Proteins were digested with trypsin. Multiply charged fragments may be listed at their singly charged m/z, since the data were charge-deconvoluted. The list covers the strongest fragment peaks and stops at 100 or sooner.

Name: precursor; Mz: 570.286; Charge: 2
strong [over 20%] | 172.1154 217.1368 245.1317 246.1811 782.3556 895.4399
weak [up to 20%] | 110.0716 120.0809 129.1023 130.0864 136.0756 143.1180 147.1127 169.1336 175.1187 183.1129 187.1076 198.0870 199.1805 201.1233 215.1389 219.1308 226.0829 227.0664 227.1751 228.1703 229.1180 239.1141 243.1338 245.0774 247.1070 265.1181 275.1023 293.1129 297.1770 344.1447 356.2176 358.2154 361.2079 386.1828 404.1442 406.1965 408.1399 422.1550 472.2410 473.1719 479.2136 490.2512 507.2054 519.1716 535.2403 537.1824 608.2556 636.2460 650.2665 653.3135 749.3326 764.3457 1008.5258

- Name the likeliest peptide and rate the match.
  MLIEYEDVK (99%)

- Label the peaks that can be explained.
  y1-H2O (129.1023), y1-NH3 (130.0864), imm Y (136.0756), y1 (147.1127), int(LI-CO) (199.1805), int(IE-CO) (215.1389), a2 (217.1368), int(ED-H2O) (227.0664), int(LI) (227.1751), y2-H2O (228.1703), int(IE) (243.1338), int(ED) (245.0774), b2 (245.1317), y2 (246.1811), int(EY-CO) (265.1181), int(EY-H2O) (275.1023), int(EY) (293.1129), int(EDV) (344.1447), int(LIE) (356.2176), b3 (358.2154), y3 (361.2079), int(EYE-H2O) (404.1442), int(IEY) (406.1965), int(YED) (408.1399), int(EYE) (422.1550), y4-H2O (472.2410), y4 (490.2512), int(YEDV) (507.2054), int(IEYE) (535.2403), int(EYED) (537.1824), y5 (653.3135), y6-H2O (764.3457), y6 (782.3556), y7 (895.4399), y8 (1008.5258)

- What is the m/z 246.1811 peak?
  The peak at m/z 246.1811 is y2: the last 2 residues (VK), charge 1+.

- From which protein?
  Ubiquitin carboxyl-terminal hydrolase (SFRICE_002402, A0A2H1VAA4, Spodoptera frugiperda), residues 261 to 269 (shared; other genes: 1).

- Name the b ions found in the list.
  b2 and b3.